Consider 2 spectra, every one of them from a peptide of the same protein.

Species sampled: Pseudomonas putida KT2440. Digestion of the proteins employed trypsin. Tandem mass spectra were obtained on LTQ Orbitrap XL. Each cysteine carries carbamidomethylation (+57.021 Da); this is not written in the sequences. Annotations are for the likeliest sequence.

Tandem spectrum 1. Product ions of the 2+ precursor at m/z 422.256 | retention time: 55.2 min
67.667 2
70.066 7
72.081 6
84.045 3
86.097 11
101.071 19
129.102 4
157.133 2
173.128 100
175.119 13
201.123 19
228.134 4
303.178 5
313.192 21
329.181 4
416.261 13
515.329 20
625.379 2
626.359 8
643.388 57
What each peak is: y1 at 175.119, y2 at 303.178, y3 at 416.261, y4 at 515.329, y5 at 643.388, b2 at 201.123, b3 at 329.181, y5-NH3 at 626.359, a2 at 173.128, int(VQ) at 228.134, immonium V at 72.081, immonium Q-NH3 at 84.045, immonium L/I at 86.097, immonium Q at 101.071
Likeliest peptide: TVQVLQR
Probability correct: 99%

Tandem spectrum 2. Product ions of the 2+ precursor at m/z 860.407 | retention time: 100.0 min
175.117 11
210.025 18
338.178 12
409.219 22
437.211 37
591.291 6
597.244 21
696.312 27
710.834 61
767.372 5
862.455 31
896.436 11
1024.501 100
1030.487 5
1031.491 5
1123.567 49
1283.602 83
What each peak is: y1 at 175.117, y2 at 338.178, y7 at 896.436, y9 at 1024.501, y10 at 1123.567, y11 at 1283.602, y12^2 at 710.834, y13^2 at 767.372, b4 at 437.211, b5 at 597.244, b6 at 696.312, a4 at 409.219
Likeliest peptide: GELHCVGATTLNEYR
Probability correct: 99%

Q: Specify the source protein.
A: Chaperone protein ClpB (clpB, Q88Q71).

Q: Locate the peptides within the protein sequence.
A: TVQVLQR (190-196), GELHCVGATTLNEYR (306-320).

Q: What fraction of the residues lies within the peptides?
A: 3% of the sequence (22 out of 854 residues).